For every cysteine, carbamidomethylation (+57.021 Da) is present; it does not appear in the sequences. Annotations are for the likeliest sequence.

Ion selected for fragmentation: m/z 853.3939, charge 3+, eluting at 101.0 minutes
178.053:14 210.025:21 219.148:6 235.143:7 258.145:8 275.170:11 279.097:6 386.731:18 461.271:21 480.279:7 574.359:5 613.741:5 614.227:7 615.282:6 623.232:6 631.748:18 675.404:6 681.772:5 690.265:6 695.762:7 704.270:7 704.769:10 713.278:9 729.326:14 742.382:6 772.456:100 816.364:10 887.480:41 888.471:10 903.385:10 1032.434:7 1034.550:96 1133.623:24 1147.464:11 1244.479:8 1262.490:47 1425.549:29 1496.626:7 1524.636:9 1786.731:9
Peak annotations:
275.170 y2
461.271 y4
574.359 y5
675.404 y6
772.456 y7
386.731 y7++
887.480 y8
1034.550 y9
1133.623 y10
615.282 b7
729.326 b8
816.364 b9
903.385 b10
1032.434 b11
1147.464 b12
1262.490 b13
631.748 b13++
1425.549 b14
713.278 b14++
1524.636 b15
1786.731 b17
258.145 y2-NH3
1244.479 b13-H2O
623.232 b13-NH3++
704.270 b14-H2O++
704.769 b14-NH3++
1496.626 a15
279.097 int DY
Rank 1: GGGREGTNSSEDDYVFDPTLSVQK
Probability: 0.99
Mods: none
Explained intensity: 85%
Neutral mass: 2557.160 Da
Peptide ends: one end was not made by the enzyme
Order taken from the database: G1-T7, S21-V22, Q23-K24

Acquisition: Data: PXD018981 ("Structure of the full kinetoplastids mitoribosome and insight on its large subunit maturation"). Species listed for the study: Leishmania tarentolae and Trypanosoma cruzi cruzi. Digestion enzyme: trypsin. Instrument used: Q Exactive.